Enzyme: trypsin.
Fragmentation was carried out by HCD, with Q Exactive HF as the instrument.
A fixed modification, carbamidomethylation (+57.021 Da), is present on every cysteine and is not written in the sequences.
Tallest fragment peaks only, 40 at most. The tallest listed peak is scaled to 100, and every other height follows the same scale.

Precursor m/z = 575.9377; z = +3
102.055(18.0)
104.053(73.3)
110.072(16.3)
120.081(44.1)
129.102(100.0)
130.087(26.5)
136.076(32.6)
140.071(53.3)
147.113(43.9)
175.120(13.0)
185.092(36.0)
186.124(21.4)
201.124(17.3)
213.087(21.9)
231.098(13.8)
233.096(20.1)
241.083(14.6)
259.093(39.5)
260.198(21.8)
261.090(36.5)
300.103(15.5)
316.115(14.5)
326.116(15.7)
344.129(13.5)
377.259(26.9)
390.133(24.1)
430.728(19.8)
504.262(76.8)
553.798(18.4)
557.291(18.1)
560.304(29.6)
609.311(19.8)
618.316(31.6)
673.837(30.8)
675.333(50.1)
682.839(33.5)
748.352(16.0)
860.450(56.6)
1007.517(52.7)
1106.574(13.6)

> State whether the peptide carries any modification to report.
No, there is none to report.

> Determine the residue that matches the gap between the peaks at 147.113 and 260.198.
The gap equals 113.085 and corresponds to leucine or isoleucine (L/I), which has a residue mass of 113.084.

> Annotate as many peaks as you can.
{"y1": 147.11, "y2": 260.20, "y5": 560.30, "y6": 675.33, "y8": 860.45, "y8 2+": 430.73, "y9": 1007.52, "y9 2+": 504.26, "y10": 1106.57, "y10 2+": 553.80, "y11 2+": 618.32, "y12 2+": 682.84, "y13 2+": 748.35, "b2": 231.10, "y1-H2O": 129.10, "y1-NH3": 130.09, "y11-H2O 2+": 609.31, "y12-H2O 2+": 673.84, "b2-H2O": 213.09, "b3-H2O": 344.13, "a1": 102.06, "internal GK": 186.12, "internal TM": 233.10, "internal EE-H2O": 241.08, "internal EE": 259.09, "internal ME": 261.09, "internal MEE": 390.13, "M immonium": 104.05, "F immonium": 120.08}

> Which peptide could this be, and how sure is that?
  ETMEEVFGKDGENIK | 99%

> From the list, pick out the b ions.
b2.